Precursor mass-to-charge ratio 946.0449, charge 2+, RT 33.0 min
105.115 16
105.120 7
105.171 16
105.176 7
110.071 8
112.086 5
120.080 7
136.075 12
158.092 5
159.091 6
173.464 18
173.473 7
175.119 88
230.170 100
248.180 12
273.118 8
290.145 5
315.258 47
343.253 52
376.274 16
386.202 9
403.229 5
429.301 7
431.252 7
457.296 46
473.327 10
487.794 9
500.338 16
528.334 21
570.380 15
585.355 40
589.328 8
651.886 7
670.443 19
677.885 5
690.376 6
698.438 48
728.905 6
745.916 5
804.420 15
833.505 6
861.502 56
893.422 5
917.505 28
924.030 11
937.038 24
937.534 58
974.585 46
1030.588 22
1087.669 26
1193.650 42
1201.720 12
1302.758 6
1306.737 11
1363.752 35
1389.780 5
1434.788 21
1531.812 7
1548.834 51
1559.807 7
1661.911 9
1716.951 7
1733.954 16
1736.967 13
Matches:
1. (+229.16)-INAGIYILNTSVLDR (prob. 0.99)
Error: -1.3 ppm; Intensity explained: 80%; Backbone bonds with an ion: 14 of 14; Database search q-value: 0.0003; Organism: Chaetomium thermophilum; Observed mass: 1890.075 Da; Residues whose order the peaks leave open: none
Fragment annotation: {"y1": 175.119, "y2": 290.145, "y3": 403.229, "y5": 589.328, "y6": 690.376, "y7": 804.420, "y8": 917.505, "y9": 1030.588, "y10": 1193.650, "y11": 1306.737, "y12": 1363.752, "y13": 1434.788, "y14": 1548.834, "b1": 343.253, "b2": 457.296, "b3": 528.334, "b4": 585.355, "b5": 698.438, "b6": 861.502, "b7": 974.585, "b8": 1087.669, "b9": 1201.720, "b10": 1302.758, "b11": 1389.780, "y1-NH3": 158.092, "y2-NH3": 273.118, "y3-NH3": 386.202, "y14-NH3": 1531.812, "a1": 315.258, "a2": 429.301, "a3": 500.338, "a5": 670.443, "a6": 833.505, "precursor-H2O^2+": 937.038, "precursor-NH3^2+": 937.534, "imm R-NH3": 112.086, "imm Y": 136.075, "tag ion": 230.170}

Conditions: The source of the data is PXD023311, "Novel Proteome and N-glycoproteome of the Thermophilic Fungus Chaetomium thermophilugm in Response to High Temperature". Sample origin: Thermochaetoides thermophila. Sample details: strain: CGMCC 3.17990; material: mycelium; medium: CCM medium; time: 3 days growth; temperature: 30, 50 and 55 °C mixed in one TMT set; fraction: 8. The digesting enzyme was trypsin. Instrument and fragmentation method: Q Exactive Plus, HCD.